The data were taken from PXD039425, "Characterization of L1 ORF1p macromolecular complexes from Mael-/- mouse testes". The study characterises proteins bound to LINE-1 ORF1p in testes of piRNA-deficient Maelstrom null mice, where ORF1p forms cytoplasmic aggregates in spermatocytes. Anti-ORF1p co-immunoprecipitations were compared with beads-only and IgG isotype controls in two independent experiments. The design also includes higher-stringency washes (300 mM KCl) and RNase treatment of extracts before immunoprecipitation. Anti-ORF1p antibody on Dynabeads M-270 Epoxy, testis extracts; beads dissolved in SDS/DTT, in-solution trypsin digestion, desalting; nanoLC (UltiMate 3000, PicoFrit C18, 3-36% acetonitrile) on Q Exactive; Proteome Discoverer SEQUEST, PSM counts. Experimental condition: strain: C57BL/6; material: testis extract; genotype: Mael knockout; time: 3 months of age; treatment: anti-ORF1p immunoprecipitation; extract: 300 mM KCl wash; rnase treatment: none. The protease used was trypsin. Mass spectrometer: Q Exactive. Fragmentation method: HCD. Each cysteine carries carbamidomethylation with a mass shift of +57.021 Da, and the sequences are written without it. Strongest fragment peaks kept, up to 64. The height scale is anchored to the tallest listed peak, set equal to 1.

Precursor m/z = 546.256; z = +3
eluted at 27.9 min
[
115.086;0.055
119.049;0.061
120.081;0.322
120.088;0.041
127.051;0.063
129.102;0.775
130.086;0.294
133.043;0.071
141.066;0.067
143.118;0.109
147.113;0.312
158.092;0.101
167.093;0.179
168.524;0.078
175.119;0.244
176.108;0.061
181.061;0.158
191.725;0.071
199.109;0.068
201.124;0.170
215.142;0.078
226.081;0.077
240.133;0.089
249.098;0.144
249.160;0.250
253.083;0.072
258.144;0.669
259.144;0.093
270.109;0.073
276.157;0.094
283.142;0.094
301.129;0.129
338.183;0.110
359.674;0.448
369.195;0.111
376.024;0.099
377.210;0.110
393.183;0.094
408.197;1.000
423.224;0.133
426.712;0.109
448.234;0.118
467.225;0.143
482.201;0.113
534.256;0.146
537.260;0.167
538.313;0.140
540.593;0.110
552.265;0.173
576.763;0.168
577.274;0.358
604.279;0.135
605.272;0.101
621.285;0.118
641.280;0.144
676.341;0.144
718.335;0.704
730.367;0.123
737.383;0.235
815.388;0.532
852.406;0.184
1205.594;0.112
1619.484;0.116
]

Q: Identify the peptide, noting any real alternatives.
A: QNLEHYN(+0.98)GKEFEK (99%)

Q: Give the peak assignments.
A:
ion	m/z
y1-18	129.102
y2-18	258.144
imm(F)	120.081
y1	147.113
y1-17	130.086
y6	737.383
y7	852.406
y4	552.265
y9^2	576.763
y4-18	534.256
y10^2	641.280
b4-18	467.225
b5-18	604.279
y3	423.224
y6^2	369.195
b3-18	338.183
p-17^3	540.593
y7^2	426.712
b5-17	605.272
b6^2	393.183
y2	276.157
b2-17	226.081